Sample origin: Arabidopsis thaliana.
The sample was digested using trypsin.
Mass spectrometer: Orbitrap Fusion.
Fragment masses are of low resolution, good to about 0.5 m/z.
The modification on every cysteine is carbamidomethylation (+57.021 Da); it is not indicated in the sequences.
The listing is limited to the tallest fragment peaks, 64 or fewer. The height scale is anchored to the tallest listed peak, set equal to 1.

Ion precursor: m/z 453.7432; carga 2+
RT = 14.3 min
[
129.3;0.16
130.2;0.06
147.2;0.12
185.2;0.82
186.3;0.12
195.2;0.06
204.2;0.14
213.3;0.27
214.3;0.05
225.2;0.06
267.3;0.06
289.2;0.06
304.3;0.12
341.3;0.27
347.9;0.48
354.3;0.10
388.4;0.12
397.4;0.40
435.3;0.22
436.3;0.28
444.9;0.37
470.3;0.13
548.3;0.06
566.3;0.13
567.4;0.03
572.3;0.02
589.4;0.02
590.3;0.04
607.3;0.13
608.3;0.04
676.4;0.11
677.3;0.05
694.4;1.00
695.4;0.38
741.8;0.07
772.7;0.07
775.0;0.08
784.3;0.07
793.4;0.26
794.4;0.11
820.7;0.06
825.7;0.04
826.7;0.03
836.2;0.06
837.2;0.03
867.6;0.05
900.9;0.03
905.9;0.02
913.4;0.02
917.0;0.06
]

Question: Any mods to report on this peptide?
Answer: Negative.

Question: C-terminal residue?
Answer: K (lysine).

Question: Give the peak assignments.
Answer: 129.3: y1-18, 147.2: y1, 185.2: a2, 195.2: b2-18, 204.2: y2, 213.3: b2, 304.3: y5(2+), 341.3: y3, 347.9: y6(2+), 388.4: y7-18(2+), 397.4: y7(2+), 444.9: precursor-18(2+), 470.3: y4, 548.3: b5-18, 566.3: b5, 567.4: b5 M+1, 589.4: y5-18, 590.3: y5-17, 607.3: y5, 608.3: y5 M+1, 676.4: y6-18, 694.4: y6, 695.4: y6 M+1, 793.4: y7, 794.4: y7 M+1

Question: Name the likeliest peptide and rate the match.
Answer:
#1 IVSHEHGK (secure, 99%)

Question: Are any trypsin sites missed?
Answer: None.

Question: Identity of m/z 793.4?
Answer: mz=793.4; ion=y7; description=the last 7 residues (VSHEHGK), charge 1+

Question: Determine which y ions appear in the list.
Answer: y1, y2, y3, y4, y5, y6 and y7.

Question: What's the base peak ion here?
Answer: Ion: y6. m/z: 694.4. Corresponds to the last 6 residues (SHEHGK), charge 1+.